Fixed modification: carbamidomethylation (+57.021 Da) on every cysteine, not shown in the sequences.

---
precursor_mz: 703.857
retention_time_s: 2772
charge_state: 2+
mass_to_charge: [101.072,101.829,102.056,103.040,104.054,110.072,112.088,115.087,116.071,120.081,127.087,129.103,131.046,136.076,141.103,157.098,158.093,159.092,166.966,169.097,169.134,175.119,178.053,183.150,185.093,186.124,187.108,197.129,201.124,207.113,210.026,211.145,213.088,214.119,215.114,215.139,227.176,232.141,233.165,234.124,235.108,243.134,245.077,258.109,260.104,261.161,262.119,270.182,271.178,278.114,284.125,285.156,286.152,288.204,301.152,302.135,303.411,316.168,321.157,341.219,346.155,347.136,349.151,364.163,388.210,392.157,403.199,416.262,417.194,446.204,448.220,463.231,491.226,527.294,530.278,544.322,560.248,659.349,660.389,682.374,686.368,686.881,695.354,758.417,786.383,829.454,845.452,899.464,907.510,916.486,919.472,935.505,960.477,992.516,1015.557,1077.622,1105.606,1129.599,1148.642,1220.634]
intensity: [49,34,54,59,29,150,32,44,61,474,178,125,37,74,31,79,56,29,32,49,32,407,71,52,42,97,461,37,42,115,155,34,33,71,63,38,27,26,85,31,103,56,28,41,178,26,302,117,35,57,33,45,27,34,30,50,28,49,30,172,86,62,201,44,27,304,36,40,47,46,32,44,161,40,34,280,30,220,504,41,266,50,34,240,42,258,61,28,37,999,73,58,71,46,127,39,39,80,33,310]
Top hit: [Carbamyl]-SFNVSAVDQQIR
P(correct): 90%
Calculated mass: 1405.6950 Da | Explained intensity: 52% | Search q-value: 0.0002 | Protein match: Plastocyanin-like domain-containing protein (NITINOP_0723, A0A0S4KVS0) | Residues: 1190-1201 | Protein's organism: Candidatus Nitrospira
Identified fragments: 101.07 is Q immonium; 112.09 is R-NH3 immonium; 120.08 is F immonium; 131.05 is b1; 158.09 is y1-NH3; 169.10 is internal-VS-H2O; 175.12 is y1; 186.12 is internal-NV-CO; 187.11 is internal-VS; 214.12 is internal-NV; 234.12 is internal-FN-CO; 260.10 is b2-H2O; 262.12 is internal-FN; 271.18 is y2-NH3; 278.11 is b2; 288.20 is y2; 301.15 is internal-NVS; 364.16 is a3; 392.16 is b3; 416.26 is y3; 448.22 is internal-FNVS; 463.23 is a4; 491.23 is b4; 527.29 is y4-NH3; 544.32 is y4; 560.25 is b5-H2O; 659.35 is y5; 758.42 is y6; 829.45 is y7; 899.46 is y8-NH3; 916.49 is y8; 1015.56 is y9; 1129.60 is y10

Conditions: This one is from Candidatus Nitrospira inopinata. Peptides were produced with trypsin as the protease. Instrument: Q Exactive HF, HCD.